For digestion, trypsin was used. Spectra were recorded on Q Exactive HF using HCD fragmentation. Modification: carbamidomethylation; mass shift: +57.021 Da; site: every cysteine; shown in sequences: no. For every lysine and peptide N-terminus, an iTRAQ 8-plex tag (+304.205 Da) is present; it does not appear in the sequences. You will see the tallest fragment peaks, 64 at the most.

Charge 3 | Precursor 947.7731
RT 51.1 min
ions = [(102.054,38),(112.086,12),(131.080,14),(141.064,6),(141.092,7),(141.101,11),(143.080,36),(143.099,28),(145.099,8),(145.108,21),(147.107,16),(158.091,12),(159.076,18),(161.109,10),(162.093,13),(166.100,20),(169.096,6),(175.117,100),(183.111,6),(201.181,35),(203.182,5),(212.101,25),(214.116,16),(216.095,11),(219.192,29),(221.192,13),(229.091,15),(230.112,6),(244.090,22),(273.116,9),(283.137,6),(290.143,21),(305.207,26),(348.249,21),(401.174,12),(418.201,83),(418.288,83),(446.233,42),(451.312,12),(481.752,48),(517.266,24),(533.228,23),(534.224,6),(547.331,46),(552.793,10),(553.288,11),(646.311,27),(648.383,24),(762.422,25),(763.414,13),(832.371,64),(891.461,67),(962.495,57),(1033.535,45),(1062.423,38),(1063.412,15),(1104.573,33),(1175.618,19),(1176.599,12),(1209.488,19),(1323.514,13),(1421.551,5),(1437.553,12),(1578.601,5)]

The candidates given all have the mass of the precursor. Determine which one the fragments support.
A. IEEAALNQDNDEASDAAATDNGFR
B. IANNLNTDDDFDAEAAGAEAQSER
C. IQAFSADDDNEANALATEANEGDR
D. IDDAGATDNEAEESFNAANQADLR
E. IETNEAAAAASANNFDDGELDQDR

Candidate E: IETNEAAAAASANNFDDGELDQDR.

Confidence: near certain
Peak labels: 175.12 = y1; 290.14 = y2; 418.20 = y3; 533.23 = y4; 646.31 = y5; 832.37 = y7; 1062.42 = y9; 1209.49 = y10; 418.29 = b1; 547.33 = b2; 648.38 = b3; 762.42 = b4; 891.46 = b5; 962.50 = b6; 1033.54 = b7; 1104.57 = b8; 1175.62 = b9; 158.09 = y1-NH3; 273.12 = y2-NH3; 401.17 = y3-NH3; 1578.60 = y14-NH3; 131.08 = internal AS-CO; 141.06 = internal AS-H2O; 143.08 = internal AA; 159.08 = internal AS; 212.10 = internal AAS-H2O; 214.12 = internal AAA; 216.10 = internal TN; 229.09 = internal NN; 230.11 = internal AAS; 244.09 = internal NE; 102.05 = Imm-E; 112.09 = Imm-R-NH3; 305.21 = intact tag